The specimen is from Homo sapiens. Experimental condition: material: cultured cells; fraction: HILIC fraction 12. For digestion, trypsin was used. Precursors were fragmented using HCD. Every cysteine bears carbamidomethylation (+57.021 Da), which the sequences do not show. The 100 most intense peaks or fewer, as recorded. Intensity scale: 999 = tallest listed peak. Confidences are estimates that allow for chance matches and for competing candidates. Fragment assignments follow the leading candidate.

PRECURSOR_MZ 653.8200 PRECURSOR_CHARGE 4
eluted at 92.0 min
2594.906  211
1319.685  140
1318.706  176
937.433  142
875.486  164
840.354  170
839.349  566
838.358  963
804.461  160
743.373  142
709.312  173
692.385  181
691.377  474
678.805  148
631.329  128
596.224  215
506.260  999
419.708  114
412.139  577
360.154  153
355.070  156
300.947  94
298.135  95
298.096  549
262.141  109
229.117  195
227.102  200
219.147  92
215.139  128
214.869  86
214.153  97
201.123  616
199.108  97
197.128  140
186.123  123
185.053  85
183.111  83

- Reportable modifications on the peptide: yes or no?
  No, none.

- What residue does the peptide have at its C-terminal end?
  Lysine, written K.

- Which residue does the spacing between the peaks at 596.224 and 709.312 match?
  The gap amounts to 113.088; the matching residue is leucine or isoleucine (L/I) at residue mass 113.084.

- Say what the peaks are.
  183.11  int(SL-H2O)
186.12  int(GK)
201.12  int(SL)
229.12  int(EV)
262.14  y2
298.10  b2
360.15  int(PFD)
412.14  b3
506.26  y4
596.22  b5
691.38  y6
692.39  y6 isotope
709.31  b6
804.46  y7
838.36  b7
875.49  y8
937.43  b8
1318.71  y12

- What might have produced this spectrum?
  CHNPSLEVEDLSLENAIGKPFDK, probability 0.99